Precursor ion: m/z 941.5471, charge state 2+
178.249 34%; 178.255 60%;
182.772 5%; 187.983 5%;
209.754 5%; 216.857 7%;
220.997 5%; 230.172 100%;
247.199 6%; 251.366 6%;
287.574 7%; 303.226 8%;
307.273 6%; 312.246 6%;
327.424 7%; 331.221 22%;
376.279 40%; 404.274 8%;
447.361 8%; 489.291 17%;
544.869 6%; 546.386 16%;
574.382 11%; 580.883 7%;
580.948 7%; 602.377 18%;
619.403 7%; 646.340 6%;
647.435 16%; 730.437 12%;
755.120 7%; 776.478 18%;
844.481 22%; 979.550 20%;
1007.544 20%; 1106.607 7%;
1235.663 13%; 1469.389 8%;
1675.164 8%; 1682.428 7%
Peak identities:
376.279	y1 +K(+229.16)
546.386	y3 +GI
647.435	y4 +T
776.478	y5 +E
331.221	b1 +(+229.16)-T
489.291	b3 +TG
602.377	b4 +L
730.437	b5 +Q
844.481	b6 +N
1007.544	b7 +Y
1106.607	b8 +V
1235.663	b9 +E
303.226	a1
404.274	a2
574.382	a4
979.550	a7
230.172	tag ion
Shortlist:
1. (+229.16)-TTGLQNYVETGIK(+229.16) (prob. 99%)
Modifications: a TMT 6/10/11-plex tag on the N-terminus and a TMT 6/10/11-plex tag on K13
Backbone bonds with an ion: 10 of 12
Neutral mass: 1881.080 Da
Order not fixed by the main ion series: T2-G3, G11-I12

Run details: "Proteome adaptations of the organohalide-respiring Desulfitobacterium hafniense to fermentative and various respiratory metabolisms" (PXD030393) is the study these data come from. Sample: Desulfitobacterium hafniense DCB-2. Sample conditions: strain: DCB-2; material: cells; extract: OFF-Gel peptide fraction; fraction: 07. The proteins were cleaved with trypsin. Spectra were recorded on Orbitrap Fusion Lumos using HCD fragmentation.